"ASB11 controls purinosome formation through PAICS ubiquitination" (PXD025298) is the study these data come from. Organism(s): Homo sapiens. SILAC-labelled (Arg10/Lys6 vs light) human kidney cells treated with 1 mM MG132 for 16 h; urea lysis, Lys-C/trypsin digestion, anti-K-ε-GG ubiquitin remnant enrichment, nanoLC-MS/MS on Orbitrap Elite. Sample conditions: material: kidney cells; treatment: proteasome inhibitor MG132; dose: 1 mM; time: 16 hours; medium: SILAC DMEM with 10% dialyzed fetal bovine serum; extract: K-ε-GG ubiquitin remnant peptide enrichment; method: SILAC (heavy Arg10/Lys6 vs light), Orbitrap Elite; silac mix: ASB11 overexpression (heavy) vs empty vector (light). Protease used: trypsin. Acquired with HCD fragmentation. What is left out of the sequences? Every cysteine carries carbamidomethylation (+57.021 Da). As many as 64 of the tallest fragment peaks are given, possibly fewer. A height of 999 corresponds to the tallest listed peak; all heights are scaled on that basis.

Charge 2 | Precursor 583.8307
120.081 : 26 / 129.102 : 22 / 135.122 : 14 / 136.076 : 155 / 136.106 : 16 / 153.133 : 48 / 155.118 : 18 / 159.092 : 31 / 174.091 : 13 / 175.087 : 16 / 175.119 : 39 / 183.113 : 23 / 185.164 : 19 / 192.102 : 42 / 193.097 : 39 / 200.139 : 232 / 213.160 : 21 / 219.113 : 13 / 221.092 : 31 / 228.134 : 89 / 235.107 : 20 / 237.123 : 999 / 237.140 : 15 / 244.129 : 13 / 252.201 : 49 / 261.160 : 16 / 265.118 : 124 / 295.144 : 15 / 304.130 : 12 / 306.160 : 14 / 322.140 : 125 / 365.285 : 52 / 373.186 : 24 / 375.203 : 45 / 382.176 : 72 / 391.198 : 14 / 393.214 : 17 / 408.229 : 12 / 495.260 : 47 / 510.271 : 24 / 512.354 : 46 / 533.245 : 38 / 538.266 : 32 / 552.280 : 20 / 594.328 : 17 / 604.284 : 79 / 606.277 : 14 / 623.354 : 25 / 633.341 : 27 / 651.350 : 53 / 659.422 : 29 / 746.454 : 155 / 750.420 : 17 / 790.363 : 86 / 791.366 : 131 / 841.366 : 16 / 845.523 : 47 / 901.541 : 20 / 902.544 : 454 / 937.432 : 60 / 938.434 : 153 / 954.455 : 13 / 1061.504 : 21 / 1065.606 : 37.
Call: TYGVSFFLVK[Label:13C(6)] (0.99)
Precursor mass error: -0.9 ppm
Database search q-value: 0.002
Measured neutral mass: 1165.647 Da
Interpreted peaks: imm F 120.081; y1-H2O 135.122; imm Y 136.076; y1-NH3 136.106; y1 153.133; internal-LV-CO 185.164; internal-YG-CO 193.097; internal-LV 213.160; internal-YG 221.092; internal-SF 235.107; a2 237.123; internal-GVS 244.129; y2 252.201; internal-FL 261.160; b2 265.118; internal-FF 295.144; b3-H2O 304.130; b3 322.140; y3 365.285; internal-SFF 382.176; internal-GVSF 391.198; internal-FFL 408.229; internal-SFFL 495.260; y4 512.354; y5 659.422; y6 746.454; y7 845.523; y8 902.544; y9 1065.606